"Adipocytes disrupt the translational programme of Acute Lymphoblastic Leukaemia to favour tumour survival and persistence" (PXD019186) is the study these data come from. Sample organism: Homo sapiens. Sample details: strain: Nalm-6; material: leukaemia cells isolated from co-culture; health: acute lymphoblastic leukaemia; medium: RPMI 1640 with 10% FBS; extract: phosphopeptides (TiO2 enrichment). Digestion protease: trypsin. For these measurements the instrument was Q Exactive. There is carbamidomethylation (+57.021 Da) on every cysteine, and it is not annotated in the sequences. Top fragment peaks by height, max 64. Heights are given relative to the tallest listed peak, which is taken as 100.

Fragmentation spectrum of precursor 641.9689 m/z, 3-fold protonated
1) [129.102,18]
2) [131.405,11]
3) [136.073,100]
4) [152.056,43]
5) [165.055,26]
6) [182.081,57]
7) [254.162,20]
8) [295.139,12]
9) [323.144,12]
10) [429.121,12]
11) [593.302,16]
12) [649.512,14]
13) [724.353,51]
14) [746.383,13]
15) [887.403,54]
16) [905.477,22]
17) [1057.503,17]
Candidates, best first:
* RPHT(ph)PTPGIYMGRPTY 60%
* RPHTPT(ph)PGIYMGRPTY 30%
The doubt is over which residue is modified.
Taxon: Homo sapiens | Observed mass: 1922.885 Da
Matched peaks for the first candidate: 136.073 is imm Y | 182.081 is y1 | 887.403 is y7 | 724.353 is y6 | 254.162 is b2 | 1057.503 is y9 | 593.302 is y5